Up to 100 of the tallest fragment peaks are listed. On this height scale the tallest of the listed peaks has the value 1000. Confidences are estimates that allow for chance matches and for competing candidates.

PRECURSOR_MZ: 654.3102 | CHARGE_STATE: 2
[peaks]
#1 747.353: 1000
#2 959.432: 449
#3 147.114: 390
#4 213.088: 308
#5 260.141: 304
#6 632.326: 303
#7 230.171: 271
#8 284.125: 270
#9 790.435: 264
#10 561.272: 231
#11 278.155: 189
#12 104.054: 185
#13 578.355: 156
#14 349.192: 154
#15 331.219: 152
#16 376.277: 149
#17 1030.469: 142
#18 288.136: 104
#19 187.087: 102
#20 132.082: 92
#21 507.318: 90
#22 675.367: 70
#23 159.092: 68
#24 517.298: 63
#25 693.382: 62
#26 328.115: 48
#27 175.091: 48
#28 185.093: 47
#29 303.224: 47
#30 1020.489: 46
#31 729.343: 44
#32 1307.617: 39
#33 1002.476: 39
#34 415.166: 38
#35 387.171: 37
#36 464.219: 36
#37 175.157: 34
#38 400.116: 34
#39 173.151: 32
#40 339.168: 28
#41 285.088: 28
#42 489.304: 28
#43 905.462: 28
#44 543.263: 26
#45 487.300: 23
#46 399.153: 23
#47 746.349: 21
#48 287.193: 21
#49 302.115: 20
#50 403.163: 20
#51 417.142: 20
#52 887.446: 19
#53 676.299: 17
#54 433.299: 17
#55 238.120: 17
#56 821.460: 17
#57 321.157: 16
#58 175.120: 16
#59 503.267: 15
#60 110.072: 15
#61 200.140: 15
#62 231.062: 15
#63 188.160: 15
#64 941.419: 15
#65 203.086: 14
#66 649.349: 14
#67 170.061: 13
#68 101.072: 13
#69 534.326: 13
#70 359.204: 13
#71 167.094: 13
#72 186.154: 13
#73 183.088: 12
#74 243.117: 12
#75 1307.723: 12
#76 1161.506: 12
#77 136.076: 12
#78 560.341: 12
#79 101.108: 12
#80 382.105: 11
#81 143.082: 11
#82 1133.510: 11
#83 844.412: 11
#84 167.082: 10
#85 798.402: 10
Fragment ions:
- y(1) +K(+229.16), 376.277
- y(2) +M, 507.318
- y(3) +A, 578.355
- y(4) +D, 693.382
- y(5) +P, 790.435
- y(6) +D, 905.462
- y(7) +D, 1020.489
- b(2) +TW, 288.136
- b(3) +D, 403.163
- y(2)-H2O, 489.304
- y(3)-H2O, 560.341
- y(4)-H2O, 675.367
- y(6)-H2O, 887.446
- y(7)-H2O, 1002.476
- a(2), 260.141
- precursor, 1307.617
- int. PDA, 284.125
- int. DDP, 328.115
- int. DPDA, 399.153
- int. PDAM, 415.166
- int. WDD, 417.142
- imm(M), 104.054
- imm(W), 159.092
- whole tag, 230.171
Leading candidate: TWDDPDAMK(+229.16) (confident, 98%)
Modified residues: a TMT 6/10/11-plex tag on K9
Chemical formula: C54[13C]4H87N12[15N]O19S
Theoretical neutral mass: 1306.6066 Da
Precursor mass error: -0.6 ppm
Share of listed intensity explained: 34%
Cleavages seen: 7 of 8
Protein match: ABC-type transporter, periplasmic component: NitT family (H16_A0359, Q0KER1)
Protein positions: 338-346
Precursor neutral mass: 1306.606 Da

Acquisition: Taxonomy: Cupriavidus necator H16. Recorded for this sample: strain: H16; material: cells. The proteins had been digested by trypsin. Instrument: Q Exactive. Note that fragments of known charge are reported as if singly charged.